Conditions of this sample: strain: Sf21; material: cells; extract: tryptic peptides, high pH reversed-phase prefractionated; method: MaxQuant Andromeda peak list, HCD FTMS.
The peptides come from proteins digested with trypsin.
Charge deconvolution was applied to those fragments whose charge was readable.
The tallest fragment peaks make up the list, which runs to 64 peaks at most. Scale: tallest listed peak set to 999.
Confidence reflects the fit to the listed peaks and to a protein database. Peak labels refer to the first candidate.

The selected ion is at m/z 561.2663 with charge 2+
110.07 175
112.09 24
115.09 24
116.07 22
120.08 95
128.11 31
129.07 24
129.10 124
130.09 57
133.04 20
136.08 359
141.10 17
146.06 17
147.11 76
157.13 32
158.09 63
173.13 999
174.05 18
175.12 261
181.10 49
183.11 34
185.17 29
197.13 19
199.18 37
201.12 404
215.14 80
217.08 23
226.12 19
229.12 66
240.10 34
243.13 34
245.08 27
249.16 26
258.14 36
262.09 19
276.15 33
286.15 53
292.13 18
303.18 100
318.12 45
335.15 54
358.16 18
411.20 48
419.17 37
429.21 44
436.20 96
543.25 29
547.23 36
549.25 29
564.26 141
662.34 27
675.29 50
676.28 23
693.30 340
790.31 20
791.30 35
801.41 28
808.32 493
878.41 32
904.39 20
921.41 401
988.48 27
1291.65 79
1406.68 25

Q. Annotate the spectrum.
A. R-NH3 immonium at 112.09, C(cam) immonium at 133.04, y1-NH3 at 158.09, a2 at 173.13, y1 at 175.12, b2-H2O at 183.11, b2 at 201.12, int DE-CO at 217.08, int LD at 229.12, int DE at 245.08, int TC(+57.02) at 262.09, y2-NH3 at 318.12, y2 at 335.15, int LDE at 358.16, y3-NH3 at 419.17, y3 at 436.20, y4-NH3 at 547.23, y4 at 564.26, y5-H2O at 675.29, y5-NH3 at 676.28, y5 at 693.30, y6-H2O at 790.31, y6-NH3 at 791.30, y6 at 808.32, y7-NH3 at 904.39, y7 at 921.41

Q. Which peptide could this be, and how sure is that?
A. SLLDEQTC(+57.02)R
P(correct): 99%
Runners-up: none

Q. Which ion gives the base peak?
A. The peak at m/z 173.13 is assigned to a2, which represents the first 2 residues (SL), charge 1+, minus CO.

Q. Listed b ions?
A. b2.